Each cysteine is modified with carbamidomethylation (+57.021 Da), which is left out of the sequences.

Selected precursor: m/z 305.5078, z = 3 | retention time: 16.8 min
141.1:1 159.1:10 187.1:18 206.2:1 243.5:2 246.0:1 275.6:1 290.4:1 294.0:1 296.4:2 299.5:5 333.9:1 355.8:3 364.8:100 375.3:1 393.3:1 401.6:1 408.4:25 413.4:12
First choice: VSPTHFVK (near certain, 99%)
PTMs: none
Theoretical neutral mass: 913.5022 Da
Matched intensity: 85%
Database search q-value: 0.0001
Protein: Oligopeptide transport ATP-binding protein (oppD, A0A0H3K7U1)
Position in protein: 311-318
Protein's organism: Staphylococcus aureus
Neutral mass: 913.502 Da
Assigned peaks: 159.1 = a_2; 187.1 = b_2; 299.5 = p-H2O 3+; 355.8 = y_6-H2O 2+; 364.8 = y_6 2+; 408.4 = y_7 2+

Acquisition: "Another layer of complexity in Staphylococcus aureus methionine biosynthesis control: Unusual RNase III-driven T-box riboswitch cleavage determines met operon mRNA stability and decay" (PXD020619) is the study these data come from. Source organism: Staphylococcus aureus subsp. aureus str. Newman. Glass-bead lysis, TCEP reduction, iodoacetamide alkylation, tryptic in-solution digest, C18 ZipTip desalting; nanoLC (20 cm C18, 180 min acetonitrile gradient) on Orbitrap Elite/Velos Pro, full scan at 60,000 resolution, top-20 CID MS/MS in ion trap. Recorded for this sample: strain: Newman; material: cells; medium: chemically defined medium without methionine; treatment: methionine addition after methionine deprivation; dose: 10 mM methionine; time: 240 min after methionine addition; method: Orbitrap Elite, label-free. Proteolysis was carried out with trypsin. Fragmentation method: CID. Fragment m/z values are accurate only to about 0.5.